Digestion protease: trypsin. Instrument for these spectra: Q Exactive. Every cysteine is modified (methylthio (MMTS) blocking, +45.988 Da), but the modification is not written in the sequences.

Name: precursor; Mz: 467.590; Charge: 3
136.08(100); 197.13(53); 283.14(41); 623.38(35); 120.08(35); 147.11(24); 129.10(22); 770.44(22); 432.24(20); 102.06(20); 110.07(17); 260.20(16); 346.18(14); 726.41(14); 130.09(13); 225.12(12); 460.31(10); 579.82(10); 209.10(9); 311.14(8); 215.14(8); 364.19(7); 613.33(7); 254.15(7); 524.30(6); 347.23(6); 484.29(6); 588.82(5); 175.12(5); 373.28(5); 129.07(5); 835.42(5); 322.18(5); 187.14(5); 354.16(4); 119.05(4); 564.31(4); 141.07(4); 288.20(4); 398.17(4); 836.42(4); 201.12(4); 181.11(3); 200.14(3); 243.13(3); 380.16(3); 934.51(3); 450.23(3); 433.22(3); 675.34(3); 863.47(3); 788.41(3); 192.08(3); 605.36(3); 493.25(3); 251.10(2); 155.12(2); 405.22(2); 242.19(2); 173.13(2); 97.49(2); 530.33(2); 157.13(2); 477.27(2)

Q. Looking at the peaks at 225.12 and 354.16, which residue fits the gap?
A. The peaks are 129.04 apart, matching glutamate (E) with residue mass 129.04.

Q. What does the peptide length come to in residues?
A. 12 residues in total.

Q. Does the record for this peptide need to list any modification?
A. Yes. To report: cyclisation to pyroglutamate on the N-terminus.

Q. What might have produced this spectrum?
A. (-17.03)-QLELAHLEHSLK
ID confidence: 0.99

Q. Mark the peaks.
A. y1+ +K (147.11), y2+ +L (260.20), y3+ +S (347.23), y4+ +H (484.29), y5+ +E (613.33), y6+ +L (726.41), y7+ +H (863.47), y7++ (432.24), y8+ +A (934.51), y9++ +L (524.30), y10++ +E (588.82), b2+ +(-17.03)-QL (225.12), b3+ +E (354.16), b6+ +LAH (675.34), y1-H2O+ (129.10), y1-NH3+ (130.09), y2-H2O+ (242.19), y10-H2O++ (579.82), a2+ (197.13), int. LAH (322.18), immonium E (102.06), immonium H (110.07)